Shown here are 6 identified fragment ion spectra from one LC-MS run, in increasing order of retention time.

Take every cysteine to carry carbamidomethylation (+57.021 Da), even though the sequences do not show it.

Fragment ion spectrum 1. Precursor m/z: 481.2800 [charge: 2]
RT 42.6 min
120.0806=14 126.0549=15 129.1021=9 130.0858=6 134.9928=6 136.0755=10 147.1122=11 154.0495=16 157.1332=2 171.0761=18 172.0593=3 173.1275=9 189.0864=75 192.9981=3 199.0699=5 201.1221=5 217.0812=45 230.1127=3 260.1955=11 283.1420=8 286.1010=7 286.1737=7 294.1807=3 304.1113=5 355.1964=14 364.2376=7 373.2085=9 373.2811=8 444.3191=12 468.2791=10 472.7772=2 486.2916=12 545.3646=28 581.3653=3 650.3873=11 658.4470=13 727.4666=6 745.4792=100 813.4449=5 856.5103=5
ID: SESLTALLK (0.99)
Labelled peaks: y(1)-H2O (129.1021), y(1)-NH3 (130.0858), y(1) (147.1122), internal SL-CO (173.1275), a(2) (189.0864), b(2)-H2O (199.0699), internal SL (201.1221), b(2) (217.0812), y(2) (260.1955), b(3)-H2O (286.1010), internal LTA (286.1737), b(3) (304.1113), y(7)-H2O++ (364.2376), internal SLTA (373.2085), y(3) (373.2811), y(4) (444.3191), y(5) (545.3646), y(6) (658.4470), y(7)-H2O (727.4666), y(7) (745.4792), y(8)-H2O (856.5103)

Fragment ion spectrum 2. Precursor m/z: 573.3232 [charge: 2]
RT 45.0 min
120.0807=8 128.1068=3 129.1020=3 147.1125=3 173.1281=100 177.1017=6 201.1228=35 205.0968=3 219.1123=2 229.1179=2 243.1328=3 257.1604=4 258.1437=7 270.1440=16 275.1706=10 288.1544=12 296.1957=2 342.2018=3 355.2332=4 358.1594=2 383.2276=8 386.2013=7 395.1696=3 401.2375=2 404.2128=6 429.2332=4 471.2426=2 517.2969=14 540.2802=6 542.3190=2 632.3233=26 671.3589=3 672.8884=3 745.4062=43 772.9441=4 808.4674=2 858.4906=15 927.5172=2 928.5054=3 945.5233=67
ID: SLSLLDLEQK (0.99)
Labelled peaks: y(1)-H2O (129.1020), y(1) (147.1125), a(2) (173.1281), b(2) (201.1228), internal LD (229.1179), internal LE (243.1328), y(2)-H2O (257.1604), y(2)-NH3 (258.1437), b(3)-H2O (270.1440), y(2) (275.1706), b(3) (288.1544), internal LLD (342.2018), internal DLE (358.1594), b(4)-H2O (383.2276), y(3)-H2O (386.2013), b(4) (401.2375), y(3) (404.2128), internal SLLD (429.2332), internal LDLE (471.2426), y(4) (517.2969), y(5) (632.3233), y(6) (745.4062), y(7) (858.4906), y(8)-H2O (927.5172), y(8) (945.5233)

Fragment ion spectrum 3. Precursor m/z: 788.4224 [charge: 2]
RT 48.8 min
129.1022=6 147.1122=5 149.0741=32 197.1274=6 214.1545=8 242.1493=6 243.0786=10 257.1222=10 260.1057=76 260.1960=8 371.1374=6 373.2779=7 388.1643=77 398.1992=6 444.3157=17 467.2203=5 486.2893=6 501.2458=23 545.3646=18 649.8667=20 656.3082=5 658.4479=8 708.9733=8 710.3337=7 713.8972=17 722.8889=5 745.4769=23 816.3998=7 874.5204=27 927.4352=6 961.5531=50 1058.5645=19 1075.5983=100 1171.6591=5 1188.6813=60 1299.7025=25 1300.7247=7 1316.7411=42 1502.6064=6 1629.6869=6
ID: MQQLNSESLTALLK (0.99)
Labelled peaks: y(1)-H2O (129.1022), y(1) (147.1122), internal QL-CO (214.1545), internal QL (242.1493), b(2)-NH3 (243.0786), internal QQ (257.1222), b(2) (260.1057), y(2) (260.1960), b(3)-NH3 (371.1374), y(3) (373.2779), b(3) (388.1643), y(4) (444.3157), b(4) (501.2458), y(5) (545.3646), y(12)-H2O++ (649.8667), y(6) (658.4479), y(13)-H2O++ (713.8972), y(7) (745.4769), y(8) (874.5204), y(9) (961.5531), y(10)-NH3 (1058.5645), y(10) (1075.5983), y(11)-NH3 (1171.6591), y(11) (1188.6813), y(12)-NH3 (1299.7025), y(12) (1316.7411)

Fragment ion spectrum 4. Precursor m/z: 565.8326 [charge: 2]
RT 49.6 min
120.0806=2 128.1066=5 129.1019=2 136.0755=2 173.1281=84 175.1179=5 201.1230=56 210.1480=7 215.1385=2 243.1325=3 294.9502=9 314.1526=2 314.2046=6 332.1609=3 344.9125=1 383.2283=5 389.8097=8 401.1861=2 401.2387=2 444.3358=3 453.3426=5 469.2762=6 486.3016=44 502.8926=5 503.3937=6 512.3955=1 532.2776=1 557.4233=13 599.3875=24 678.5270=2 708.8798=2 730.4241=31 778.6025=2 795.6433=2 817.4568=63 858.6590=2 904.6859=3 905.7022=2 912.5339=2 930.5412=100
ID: TVLSMLPTLR (0.99)
Labelled peaks: a(2) (173.1281), y(1) (175.1179), b(2) (201.1230), internal TL (215.1385), internal LSM-H2O (314.1526), b(3) (314.2046), internal LSM (332.1609), b(4)-H2O (383.2283), b(4) (401.2387), y(4)-NH3 (469.2762), y(4) (486.3016), b(5) (532.2776), y(5) (599.3875), y(6) (730.4241), y(7) (817.4568), y(8)-H2O (912.5339), y(8) (930.5412)

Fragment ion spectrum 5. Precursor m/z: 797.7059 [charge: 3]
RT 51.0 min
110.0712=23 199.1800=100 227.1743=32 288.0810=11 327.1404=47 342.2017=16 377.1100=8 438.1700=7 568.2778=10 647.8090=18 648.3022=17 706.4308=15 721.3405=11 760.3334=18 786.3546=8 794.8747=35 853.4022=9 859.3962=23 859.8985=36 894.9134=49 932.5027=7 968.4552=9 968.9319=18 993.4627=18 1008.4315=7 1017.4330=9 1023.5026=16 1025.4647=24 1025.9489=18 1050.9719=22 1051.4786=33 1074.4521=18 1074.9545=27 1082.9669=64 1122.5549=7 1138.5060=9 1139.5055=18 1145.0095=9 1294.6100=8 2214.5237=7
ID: LLDNM[Oxidation]AEFFRPTEQDLQHGN (0.99)
Labelled peaks: immonium H (110.0712), a(2) (199.1800), b(2) (227.1743), y(3) (327.1404), b(3) (342.2017), internal DNM[Oxidation] (377.1100), y(4)-NH3 (438.1700), y(5) (568.2778), y(11)++ (647.8090), y(12)++ (721.3405), y(13)-NH3++ (786.3546), y(13)++ (794.8747), y(14)++ (859.3962), y(14)++ 13C (859.8985), y(15)++ (894.9134), y(17)++ (1025.4647), y(18)-CH4SO++ (1050.9719), y(18)-CH4SO++ 13C (1051.4786), y(18)-NH3++ (1074.4521), y(18)-NH3++ 13C (1074.9545), y(18)++ (1082.9669), y(10) (1138.5060), y(19)++ (1139.5055), y(11) (1294.6100)

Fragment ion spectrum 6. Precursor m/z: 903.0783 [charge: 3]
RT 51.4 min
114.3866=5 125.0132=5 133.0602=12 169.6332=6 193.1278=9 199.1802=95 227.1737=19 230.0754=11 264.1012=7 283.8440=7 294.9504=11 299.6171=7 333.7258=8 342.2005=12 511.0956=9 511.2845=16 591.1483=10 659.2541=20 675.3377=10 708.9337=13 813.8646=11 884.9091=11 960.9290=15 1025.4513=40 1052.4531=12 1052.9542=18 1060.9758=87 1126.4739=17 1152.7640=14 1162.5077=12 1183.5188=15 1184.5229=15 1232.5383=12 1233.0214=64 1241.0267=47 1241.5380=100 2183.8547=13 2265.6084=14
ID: LLDNMAEFFRPTEQDLQHGNSMN (0.90)
Labelled peaks: y(1) (133.0602), a(2) (199.1802), b(2) (227.1737), internal DN (230.0754), y(2) (264.1012), b(3) (342.2005), y(6) (659.2541), y(14)++ (813.8646), y(16)++ (960.9290), y(17)++ (1025.4513), y(18)-NH3++ (1052.4531), y(18)-NH3++ 13C (1052.9542), y(18)++ (1060.9758), y(20)++ (1183.5188), y(21)++ (1241.0267), y(21)++ 13C (1241.5380)

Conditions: The sample was obtained from Homo sapiens. Peptide fragmentation: HCD.